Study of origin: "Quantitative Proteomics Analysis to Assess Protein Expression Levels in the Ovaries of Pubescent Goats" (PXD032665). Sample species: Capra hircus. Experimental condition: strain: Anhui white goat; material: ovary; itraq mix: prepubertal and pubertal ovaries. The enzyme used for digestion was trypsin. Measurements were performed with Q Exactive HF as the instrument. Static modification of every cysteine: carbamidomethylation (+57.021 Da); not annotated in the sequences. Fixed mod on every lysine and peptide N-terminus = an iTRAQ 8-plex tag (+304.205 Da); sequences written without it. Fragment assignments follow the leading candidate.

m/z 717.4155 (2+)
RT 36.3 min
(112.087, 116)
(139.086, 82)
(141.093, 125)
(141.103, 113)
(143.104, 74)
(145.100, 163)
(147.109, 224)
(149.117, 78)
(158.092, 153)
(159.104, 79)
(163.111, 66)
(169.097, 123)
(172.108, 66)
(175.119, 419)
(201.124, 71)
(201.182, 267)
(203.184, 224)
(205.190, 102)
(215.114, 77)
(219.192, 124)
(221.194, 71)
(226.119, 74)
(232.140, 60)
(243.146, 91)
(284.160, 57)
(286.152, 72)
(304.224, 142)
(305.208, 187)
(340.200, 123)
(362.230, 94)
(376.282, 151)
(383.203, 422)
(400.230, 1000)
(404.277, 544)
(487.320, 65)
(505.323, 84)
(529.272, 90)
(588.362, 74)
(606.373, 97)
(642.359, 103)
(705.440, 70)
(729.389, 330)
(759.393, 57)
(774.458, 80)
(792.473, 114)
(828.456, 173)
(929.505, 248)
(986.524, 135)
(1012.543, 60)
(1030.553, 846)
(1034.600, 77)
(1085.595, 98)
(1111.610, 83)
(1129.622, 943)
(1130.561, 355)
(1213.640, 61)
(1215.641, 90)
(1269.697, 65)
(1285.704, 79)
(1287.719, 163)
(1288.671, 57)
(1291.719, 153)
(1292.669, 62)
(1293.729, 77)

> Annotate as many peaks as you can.
175.12 -> y1 +R | 232.14 -> y2 +G | 400.23 -> y4 +PA | 529.27 -> y5 +E | 642.36 -> y6 +L | 729.39 -> y7 +S | 828.46 -> y8 +V | 929.51 -> y9 +T | 1030.55 -> y10 +T | 404.28 -> b1 +V | 505.32 -> b2 +T | 606.37 -> b3 +T | 705.44 -> b4 +V | 792.47 -> b5 +S | 1034.60 -> b7 +LE | 158.09 -> y1-NH3 | 215.11 -> y2-NH3 | 286.15 -> y3-NH3 | 383.20 -> y4-NH3 | 1012.54 -> y10-H2O | 487.32 -> b2-H2O | 588.36 -> b3-H2O | 774.46 -> b5-H2O | 376.28 -> a1 | 141.10 -> int(PA-CO) | 169.10 -> int(PA) | 201.12 -> int(TV) | 226.12 -> int(PAG) | 112.09 -> immonium R-NH3

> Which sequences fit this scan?
VTTVSLEPAGR
Confidence: very high, 99%

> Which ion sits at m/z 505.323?
The ion b2 accounts for m/z 505.323: the first 2 residues (VT), charge 1+.

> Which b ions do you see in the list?
b1, b2, b3, b4, b5 and b7.

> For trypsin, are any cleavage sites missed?
None present.